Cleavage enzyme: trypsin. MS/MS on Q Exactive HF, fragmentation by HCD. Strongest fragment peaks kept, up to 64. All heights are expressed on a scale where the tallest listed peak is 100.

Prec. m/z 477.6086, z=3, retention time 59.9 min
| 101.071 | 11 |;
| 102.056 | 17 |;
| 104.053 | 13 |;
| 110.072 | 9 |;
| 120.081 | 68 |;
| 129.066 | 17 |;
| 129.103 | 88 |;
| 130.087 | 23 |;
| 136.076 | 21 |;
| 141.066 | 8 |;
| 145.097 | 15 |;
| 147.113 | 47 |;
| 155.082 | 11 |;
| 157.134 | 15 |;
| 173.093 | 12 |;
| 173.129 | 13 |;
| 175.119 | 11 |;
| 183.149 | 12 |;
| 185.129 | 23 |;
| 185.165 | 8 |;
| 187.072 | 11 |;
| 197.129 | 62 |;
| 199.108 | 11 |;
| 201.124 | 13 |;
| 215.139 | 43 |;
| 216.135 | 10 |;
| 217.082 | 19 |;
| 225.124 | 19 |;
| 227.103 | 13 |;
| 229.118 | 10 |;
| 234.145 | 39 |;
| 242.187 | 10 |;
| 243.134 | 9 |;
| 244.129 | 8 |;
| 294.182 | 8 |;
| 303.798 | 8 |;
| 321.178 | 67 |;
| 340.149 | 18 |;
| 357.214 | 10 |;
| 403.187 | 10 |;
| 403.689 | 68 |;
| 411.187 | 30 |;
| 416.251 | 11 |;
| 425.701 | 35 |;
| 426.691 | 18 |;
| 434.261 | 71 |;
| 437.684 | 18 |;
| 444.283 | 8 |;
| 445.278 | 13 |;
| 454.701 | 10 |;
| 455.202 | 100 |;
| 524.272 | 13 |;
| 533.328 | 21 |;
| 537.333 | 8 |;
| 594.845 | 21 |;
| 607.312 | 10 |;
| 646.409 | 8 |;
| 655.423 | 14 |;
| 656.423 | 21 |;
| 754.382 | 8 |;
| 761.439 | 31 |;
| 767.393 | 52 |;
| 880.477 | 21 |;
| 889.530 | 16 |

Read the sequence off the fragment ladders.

Precursor at m/z 477.6086 and 3+, hence neutral mass 1429.804 Da.

y series from the C-terminal end, starting value H2O + H+ (19.018):
y1 147.113: +128.095 = K
y2 234.145: +87.032 = S
y3 321.178: +87.033 = S
y4 434.261: +113.083 = L/I
y5 533.328: +99.067 = V
y6 646.409: +113.081 = L/I
y7 761.439: +115.030 = D
y8 889.530: +128.091 = K
From: last y ion; to: whole peptide (MH+); difference: 541.28 = a stretch of undetermined residues

Combined: {541.28}KDLVLSSK. These steps give only the mass of each gap. Leu and Ile weigh the same, so both are written L.

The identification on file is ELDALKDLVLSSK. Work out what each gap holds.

541.28 Da is ELDAL, whose residues add up to 541.275.
Peptide mass: 1429.803 Da (calculated).

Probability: 99%
Fragment annotation: 102.056 a(1); 129.103 y(1)-H2O; 130.087 y(1)-NH3; 147.113 y(1); 157.134 internal AL-CO; 173.129 internal LS-CO; 185.129 internal AL; 187.072 internal DA; 201.124 internal LS; 215.139 a(2); 216.135 y(2)-H2O; 225.124 b(2)-H2O; 229.118 internal LD; 234.145 y(2); 242.187 internal LK; 243.134 b(2); 244.129 internal KD; 321.178 y(3); 340.149 b(3)-H2O; 357.214 internal LKD; 411.187 b(4)-H2O; 416.251 y(4)-H2O; 434.261 y(4); 524.272 b(5)-H2O; 533.328 y(5); 537.333 y(10)++; 594.845 y(11)++; 646.409 y(6); 761.439 y(7); 767.393 b(7)-H2O; 880.477 b(8)-H2O; 889.530 y(8)